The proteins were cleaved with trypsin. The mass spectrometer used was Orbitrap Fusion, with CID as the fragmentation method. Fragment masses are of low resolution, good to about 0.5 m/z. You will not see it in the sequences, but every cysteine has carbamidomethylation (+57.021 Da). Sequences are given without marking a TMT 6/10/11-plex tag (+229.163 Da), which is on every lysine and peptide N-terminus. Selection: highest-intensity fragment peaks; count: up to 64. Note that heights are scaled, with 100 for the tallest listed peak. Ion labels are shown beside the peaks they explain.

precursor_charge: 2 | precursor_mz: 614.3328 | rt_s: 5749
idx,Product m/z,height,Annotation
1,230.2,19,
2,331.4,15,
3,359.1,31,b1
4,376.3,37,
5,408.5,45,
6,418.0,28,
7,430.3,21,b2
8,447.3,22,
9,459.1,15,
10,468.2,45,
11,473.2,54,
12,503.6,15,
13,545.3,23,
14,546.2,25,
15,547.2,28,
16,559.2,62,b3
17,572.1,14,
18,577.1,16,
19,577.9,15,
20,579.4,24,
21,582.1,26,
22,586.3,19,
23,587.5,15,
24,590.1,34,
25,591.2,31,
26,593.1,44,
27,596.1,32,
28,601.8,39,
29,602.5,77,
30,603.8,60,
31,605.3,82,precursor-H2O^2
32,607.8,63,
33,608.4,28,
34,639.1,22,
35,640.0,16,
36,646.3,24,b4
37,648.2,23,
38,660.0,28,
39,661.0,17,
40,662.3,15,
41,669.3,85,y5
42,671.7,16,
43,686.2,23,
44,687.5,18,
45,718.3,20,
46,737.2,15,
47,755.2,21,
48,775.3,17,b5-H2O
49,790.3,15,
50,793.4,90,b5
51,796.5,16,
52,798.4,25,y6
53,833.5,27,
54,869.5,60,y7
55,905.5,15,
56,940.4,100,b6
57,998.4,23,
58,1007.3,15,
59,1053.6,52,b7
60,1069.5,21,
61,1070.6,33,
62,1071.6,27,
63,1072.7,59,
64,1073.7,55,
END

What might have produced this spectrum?
EAESFFLR [0.99]

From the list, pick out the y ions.
y5, y6 and y7.

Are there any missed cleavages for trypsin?
No site was missed.

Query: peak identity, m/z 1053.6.
m/z 1053.6, ion b7, the first 7 residues (EAESFFL), charge 1+.